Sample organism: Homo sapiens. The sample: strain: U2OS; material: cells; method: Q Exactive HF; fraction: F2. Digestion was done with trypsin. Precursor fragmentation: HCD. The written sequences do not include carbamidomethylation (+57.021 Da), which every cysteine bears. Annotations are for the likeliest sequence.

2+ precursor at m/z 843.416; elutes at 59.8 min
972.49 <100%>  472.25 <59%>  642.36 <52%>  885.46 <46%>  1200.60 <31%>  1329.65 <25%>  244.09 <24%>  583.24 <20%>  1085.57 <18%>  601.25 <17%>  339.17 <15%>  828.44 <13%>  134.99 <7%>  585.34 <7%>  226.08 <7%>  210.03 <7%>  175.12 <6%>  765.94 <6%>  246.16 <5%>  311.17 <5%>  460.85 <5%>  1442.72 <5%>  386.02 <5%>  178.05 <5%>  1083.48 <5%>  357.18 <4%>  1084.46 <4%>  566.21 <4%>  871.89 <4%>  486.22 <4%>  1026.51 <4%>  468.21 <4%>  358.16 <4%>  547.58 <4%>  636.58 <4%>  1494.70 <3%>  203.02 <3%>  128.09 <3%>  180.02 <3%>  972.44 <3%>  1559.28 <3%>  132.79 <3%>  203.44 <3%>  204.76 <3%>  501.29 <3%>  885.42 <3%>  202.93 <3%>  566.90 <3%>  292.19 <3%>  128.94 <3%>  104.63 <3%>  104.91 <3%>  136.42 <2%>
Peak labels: 175.12 = y1, 226.08 = b2-H2O, 244.09 = b2, 246.16 = y2, 339.17 = b3-H2O, 357.18 = b3, 358.16 = internal-LED, 468.21 = b4-H2O, 472.25 = y4, 486.22 = b4, 583.24 = b5-H2O, 585.34 = y5, 601.25 = b5, 642.36 = y6, 828.44 = y7, 885.46 = y8, 972.49 = y9, 1083.48 = b10-H2O, 1084.46 = b10-NH3, 1085.57 = y10, 1200.60 = y11, 1329.65 = y12
Candidate sequences:
1) ENLEDISGWGLPEAR	99%
Formula: C73H112N20O26
Calculated monoisotopic mass: 1684.8057 Da
Share of listed intensity explained: 80%
Cleavages seen: 12 of 14
Protein match: Zinc finger protein 74 (ZNF74, Q16587)
Position in protein: 24-38
Species: Homo sapiens
Measured neutral mass: 1684.817 Da
Order not fixed by the main ion series: E1-N2, P12-E13